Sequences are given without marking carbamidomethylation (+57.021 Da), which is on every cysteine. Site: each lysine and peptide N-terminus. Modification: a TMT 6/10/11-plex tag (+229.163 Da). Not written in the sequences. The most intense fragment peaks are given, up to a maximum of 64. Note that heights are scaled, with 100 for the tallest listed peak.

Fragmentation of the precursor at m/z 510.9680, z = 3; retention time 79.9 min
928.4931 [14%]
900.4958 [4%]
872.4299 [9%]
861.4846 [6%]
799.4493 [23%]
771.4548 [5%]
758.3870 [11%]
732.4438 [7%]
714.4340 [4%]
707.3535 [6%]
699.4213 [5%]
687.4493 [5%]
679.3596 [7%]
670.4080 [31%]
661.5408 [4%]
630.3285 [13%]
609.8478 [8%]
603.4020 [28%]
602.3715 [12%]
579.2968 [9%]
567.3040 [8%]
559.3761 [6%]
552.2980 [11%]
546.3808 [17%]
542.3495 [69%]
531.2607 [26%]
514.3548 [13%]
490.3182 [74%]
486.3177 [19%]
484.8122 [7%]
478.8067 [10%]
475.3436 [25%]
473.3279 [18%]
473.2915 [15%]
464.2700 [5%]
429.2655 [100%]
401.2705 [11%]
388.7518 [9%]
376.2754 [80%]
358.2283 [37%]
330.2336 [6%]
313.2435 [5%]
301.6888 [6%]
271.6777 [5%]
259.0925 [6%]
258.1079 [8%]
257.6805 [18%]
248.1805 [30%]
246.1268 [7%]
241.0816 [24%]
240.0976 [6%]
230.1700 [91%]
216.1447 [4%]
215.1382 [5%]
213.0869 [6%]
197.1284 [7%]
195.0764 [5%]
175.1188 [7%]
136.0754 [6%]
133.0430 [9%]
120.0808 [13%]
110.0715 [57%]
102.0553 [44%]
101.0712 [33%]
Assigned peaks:
- y(1) +K, 376.2754
- y(2) +N, 490.3182
- y(3) +L, 603.4020
- y(4) +E, 732.4438
- y(5) +E, 861.4846
- b(1) +Q, 358.2283
- b(2) +A, 429.2655
- b(3) +I, 542.3495
- b(4) +Q, 670.4080
- b(5) +E, 799.4493
- b(6) +E, 928.4931
- y(2)-NH3, 473.2915
- y(4)-H2O, 714.4340
- a(1), 330.2336
- a(2), 401.2705
- a(3), 514.3548
- a(5), 771.4548
- a(6), 900.4958
- int. QE-H2O, 240.0976
- int. EE-H2O, 241.0816
- int. QE, 258.1079
- int. EE, 259.0925
- Q immonium, 101.0712
- E immonium, 102.0553
- intact tag, 230.1700
Sequence: QAIQEELNK (99%)
PTMs: only the fixed ones | Elemental formula: C61[13C]8H117N15[15N]2O21 | Monoisotopic mass: 1529.8819 Da | Explained intensity: 63% | Bond coverage: 8 of 8 | Protein match: Serine/threonine-protein kinase MRCK alpha (Cdc42bpa, Q3UU96) | Location: 894-902

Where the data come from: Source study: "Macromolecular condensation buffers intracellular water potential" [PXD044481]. Sample from Mus musculus. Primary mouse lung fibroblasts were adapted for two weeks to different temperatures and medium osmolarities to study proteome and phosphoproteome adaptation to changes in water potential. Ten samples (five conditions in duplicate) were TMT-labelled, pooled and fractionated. Experimental condition: material: primary lung fibroblasts; tmt channels: control, hypoosmotic, hyperosmotic, low temperature, high temperature (duplicates) mixed in one run. Enzymatic digestion was performed using trypsin. The measurements used Q Exactive as the mass spectrometer and HCD for fragmentation.